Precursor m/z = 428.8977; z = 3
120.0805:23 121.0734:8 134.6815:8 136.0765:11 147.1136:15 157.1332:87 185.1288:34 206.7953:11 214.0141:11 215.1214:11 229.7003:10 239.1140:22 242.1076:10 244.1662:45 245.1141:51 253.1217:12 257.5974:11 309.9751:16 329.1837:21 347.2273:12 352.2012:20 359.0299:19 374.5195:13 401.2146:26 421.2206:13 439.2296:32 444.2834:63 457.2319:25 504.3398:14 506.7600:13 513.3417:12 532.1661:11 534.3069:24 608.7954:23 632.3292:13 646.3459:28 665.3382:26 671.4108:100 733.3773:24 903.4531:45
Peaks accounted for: y1 +K = 147.1136; y3 +SL = 347.2273; y4 +P = 444.2834; y6 +SD = 646.3459; y7 +S = 733.3773; b2 +TH = 239.1140; b3 +L = 352.2012; b4 +S = 439.2296; b4-18 = 421.2206; b5-18 = 534.3069
Best hit: THLSISSDPSLK, 99%
Calculated monoisotopic mass: 1283.6721 Da | Mass error: -0.7 ppm | Bonds covered: 8 of 11 | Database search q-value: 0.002 | Source protein: Formate--tetrahydrofolate ligase (fhs, A0A0D8FUQ0) | Order not shown by the fragments: T1-H2, S7-D8, S10-L11

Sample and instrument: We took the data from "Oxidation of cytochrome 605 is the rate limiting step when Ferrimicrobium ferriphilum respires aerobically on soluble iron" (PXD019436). Organism: Ferrimicrobium acidiphilum DSM 19497. Sample details: strain: DSM 19497; material: cells. The digest was prepared with trypsin. How were the spectra acquired? On Orbitrap Fusion, using HCD.